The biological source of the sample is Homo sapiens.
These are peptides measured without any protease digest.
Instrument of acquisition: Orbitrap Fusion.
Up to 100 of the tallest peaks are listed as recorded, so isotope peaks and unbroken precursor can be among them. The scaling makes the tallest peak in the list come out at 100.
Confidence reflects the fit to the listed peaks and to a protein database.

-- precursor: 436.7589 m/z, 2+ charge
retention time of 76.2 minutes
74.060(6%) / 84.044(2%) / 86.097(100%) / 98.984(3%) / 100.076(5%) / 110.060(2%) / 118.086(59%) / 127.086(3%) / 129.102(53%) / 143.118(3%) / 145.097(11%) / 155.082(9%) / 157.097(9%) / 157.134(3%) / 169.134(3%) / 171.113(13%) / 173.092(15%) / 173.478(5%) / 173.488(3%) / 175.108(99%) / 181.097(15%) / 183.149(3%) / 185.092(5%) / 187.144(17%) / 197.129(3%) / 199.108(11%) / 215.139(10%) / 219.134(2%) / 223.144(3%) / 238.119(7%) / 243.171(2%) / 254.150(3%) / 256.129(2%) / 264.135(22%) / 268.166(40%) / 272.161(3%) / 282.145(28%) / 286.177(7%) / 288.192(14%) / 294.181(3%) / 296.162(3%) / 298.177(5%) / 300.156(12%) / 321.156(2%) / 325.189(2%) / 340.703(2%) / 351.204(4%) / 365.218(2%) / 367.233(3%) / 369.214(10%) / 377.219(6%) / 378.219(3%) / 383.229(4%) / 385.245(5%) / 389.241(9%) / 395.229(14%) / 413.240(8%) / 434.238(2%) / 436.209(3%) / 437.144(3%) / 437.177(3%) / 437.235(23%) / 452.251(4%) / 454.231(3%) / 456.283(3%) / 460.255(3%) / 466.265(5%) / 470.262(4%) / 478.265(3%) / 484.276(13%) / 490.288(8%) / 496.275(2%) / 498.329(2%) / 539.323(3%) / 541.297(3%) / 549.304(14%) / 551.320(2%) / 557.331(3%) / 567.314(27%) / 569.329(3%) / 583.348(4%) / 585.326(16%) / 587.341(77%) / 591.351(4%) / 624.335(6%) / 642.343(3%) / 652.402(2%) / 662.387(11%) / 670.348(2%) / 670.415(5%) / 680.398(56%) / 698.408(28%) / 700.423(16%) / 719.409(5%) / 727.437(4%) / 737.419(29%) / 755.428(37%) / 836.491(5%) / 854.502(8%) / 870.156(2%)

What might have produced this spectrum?
ATLPTTLGV, 0.99

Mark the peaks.
Imm-T 74.060
Imm-L/I 86.097
y1-H2O 100.076
y1 118.086
internal LG-CO 143.118
a2 145.097
b2-H2O 155.082
y2-H2O 157.097
internal LG 171.113
b2 173.092
y2 175.108
internal PT-H2O 181.097
internal TL-CO 187.144
internal TL-H2O 197.129
internal PT 199.108
internal TL 215.139
internal TLG-H2O 254.150
b3-H2O 268.166
internal TLG 272.161
internal PTT-H2O 282.145
b3 286.177
y3 288.192
internal PTT 300.156
b4-H2O 365.218
b4 383.229
y4 389.241
internal TLPT 413.240
a5 456.283
b5-H2O 466.265
internal PTTLG 470.262
b5 484.276
y5 490.288
a6 557.331
b6-H2O 567.314
y6-H2O 569.329
b6 585.326
y6 587.341
a7 670.415
b7-H2O 680.398
b7 698.408
y7 700.423
a8 727.437
b8-H2O 737.419
b8 755.428

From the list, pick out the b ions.
b2, b3, b4, b5, b6, b7 and b8.

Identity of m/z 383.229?
The peak at m/z 383.229 is assigned to b4, which represents the first 4 residues (ATLP), charge 1+.